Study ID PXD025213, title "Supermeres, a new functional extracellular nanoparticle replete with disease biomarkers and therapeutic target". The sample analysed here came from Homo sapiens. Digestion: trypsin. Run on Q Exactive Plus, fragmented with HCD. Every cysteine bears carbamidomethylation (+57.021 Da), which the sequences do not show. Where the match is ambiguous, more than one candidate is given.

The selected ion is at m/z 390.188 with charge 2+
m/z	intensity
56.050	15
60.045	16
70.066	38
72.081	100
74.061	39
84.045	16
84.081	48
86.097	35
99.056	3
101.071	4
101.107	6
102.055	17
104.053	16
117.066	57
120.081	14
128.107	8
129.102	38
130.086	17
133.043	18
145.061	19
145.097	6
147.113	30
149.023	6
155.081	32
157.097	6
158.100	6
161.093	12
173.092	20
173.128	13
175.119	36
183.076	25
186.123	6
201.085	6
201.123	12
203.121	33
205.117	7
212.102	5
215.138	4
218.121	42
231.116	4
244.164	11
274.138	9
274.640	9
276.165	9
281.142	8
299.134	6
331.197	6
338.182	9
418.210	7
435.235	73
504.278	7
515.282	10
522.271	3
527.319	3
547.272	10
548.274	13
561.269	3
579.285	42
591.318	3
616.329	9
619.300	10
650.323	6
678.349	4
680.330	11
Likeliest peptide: EAGSPYR
ID confidence: near certain, 99%
Chemical formula: C33H50N10O12
Theoretical neutral mass: 778.3610 Da
Share of listed intensity explained: 29%
Backbone bonds with an ion: 6 of 6
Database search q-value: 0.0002
Source protein: Cadherin-17 (CDH17, Q12864)
Residues: 628-634
Measured neutral mass: 778.361 Da
Residues the ladder does not order: none
Explained peaks:
60.05,immonium S
70.07,immonium P
84.05,immonium E-H2O
102.06,a1
173.09,a2
175.12,y1
183.08,b2-H2O
201.09,b2
281.14,y5-H2O^2
338.18,y2
418.21,y3-NH3
435.24,y3
522.27,y4
579.29,y5
650.32,y6